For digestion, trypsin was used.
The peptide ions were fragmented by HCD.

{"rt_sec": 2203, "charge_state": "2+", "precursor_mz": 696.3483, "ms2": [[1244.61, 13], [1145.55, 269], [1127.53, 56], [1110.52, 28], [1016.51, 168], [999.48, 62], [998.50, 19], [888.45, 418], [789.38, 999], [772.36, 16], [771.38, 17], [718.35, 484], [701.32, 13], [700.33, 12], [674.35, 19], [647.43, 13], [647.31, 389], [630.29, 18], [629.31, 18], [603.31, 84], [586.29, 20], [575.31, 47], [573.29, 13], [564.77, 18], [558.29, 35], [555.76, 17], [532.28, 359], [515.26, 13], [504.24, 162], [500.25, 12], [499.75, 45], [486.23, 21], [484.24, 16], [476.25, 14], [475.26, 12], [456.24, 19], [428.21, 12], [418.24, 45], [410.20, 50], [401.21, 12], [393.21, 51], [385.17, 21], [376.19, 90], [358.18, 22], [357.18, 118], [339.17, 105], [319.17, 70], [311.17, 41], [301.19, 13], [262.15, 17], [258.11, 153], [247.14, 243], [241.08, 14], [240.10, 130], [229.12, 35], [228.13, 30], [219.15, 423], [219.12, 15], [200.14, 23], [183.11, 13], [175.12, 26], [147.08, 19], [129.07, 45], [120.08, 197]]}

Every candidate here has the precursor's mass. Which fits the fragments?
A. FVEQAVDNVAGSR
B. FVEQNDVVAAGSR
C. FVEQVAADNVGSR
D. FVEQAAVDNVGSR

C fits best. Matched b and y ions by option: 15 for A, 11 for B, 18 for C and 14 for D.

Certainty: 0.99
Ions assigned:
* 120.08 = immonium F
* 175.12 = y1+
* 200.14 = internal QV-CO
* 219.15 = a2+
* 228.13 = internal QV
* 229.12 = internal VE
* 240.10 = internal EQ-H2O
* 247.14 = b2+
* 258.11 = internal EQ
* 262.15 = y2+
* 319.17 = y3+
* 339.17 = internal VEQ-H2O
* 357.18 = internal VEQ
* 358.18 = b3-H2O+
* 376.19 = b3+
* 401.21 = y4-NH3+
* 418.24 = y4+
* 428.21 = internal EQVA
* 456.24 = internal VEQV
* 476.25 = a4+
* 486.23 = b4-H2O+
* 499.75 = y10-H2O++
* 500.25 = y10-NH3++
* 504.24 = b4+
* 515.26 = y5-NH3+
* 532.28 = y5+
* 564.77 = y11-NH3++
* 573.29 = y11++
* 575.31 = a5+
* 586.29 = b5-NH3+
* 603.31 = b5+
* 630.29 = y6-NH3+
* 647.31 = y6+
* 674.35 = b6+
* 700.33 = y7-H2O+
* 701.32 = y7-NH3+
* 718.35 = y7+
* 771.38 = y8-H2O+
* 772.36 = y8-NH3+
* 789.38 = y8+
* 888.45 = y9+
* 998.50 = y10-H2O+
* 999.48 = y10-NH3+
* 1016.51 = y10+
* 1127.53 = y11-H2O+
* 1145.55 = y11+
* 1244.61 = y12+